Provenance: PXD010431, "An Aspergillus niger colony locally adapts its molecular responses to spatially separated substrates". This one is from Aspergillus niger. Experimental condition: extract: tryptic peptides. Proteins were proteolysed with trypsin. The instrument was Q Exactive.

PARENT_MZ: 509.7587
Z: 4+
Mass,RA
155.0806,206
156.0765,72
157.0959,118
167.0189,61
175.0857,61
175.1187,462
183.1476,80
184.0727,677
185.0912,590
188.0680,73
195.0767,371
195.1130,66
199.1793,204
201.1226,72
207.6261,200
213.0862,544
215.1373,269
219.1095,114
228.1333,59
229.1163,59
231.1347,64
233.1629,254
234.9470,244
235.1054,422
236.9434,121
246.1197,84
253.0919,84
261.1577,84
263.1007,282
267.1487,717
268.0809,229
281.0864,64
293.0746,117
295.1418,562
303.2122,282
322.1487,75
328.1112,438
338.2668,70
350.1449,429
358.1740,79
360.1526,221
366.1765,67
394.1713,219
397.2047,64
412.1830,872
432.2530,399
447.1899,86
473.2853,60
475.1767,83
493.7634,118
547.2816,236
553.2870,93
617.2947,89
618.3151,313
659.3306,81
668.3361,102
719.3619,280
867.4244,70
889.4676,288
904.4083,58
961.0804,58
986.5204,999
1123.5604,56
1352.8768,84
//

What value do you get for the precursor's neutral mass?
The neutral mass is 2035.006 Da, from (m/z − 1.00728) × 4.

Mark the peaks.
| m/z | ion |
|---|---|
| 175.1187 | y1 |
| 303.2122 | y2 |
| 432.2530 | y3 |
| 547.2816 | y4 |
| 618.3151 | y5 |
| 719.3619 | y6 |
| 889.4676 | y8 |
| 986.5204 | y9 |
| 493.7634 | y9(2+) |
| 668.3361 | y12(2+) |
| 213.0862 | b2 |
| 328.1112 | b3 |
| 475.1767 | b4 |
| 659.3306 | b12(2+) |
| 207.6261 | y3-18(2+) |
| 553.2870 | y10-18(2+) |
| 195.0767 | b2-18 |
| 185.0912 | a2 |
| 155.0806 | PG internal |
| 215.1373 | LT internal |
| 233.1629 | FL-28 internal |
| 235.1054 | DF-28 internal |
| 253.0919 | DH internal |
| 261.1577 | FL internal |
| 263.1007 | DF internal |
| 350.1449 | PDH internal |
| 360.1526 | PDF internal |

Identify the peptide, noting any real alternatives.
DPDFLIPDHPGLTADEKR, very high

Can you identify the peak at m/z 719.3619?
m/z 719.3619 is identified as y6, representing the last 6 residues (TADEKR), charge 1+.

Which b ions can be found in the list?
b2, b3, b4 and b12.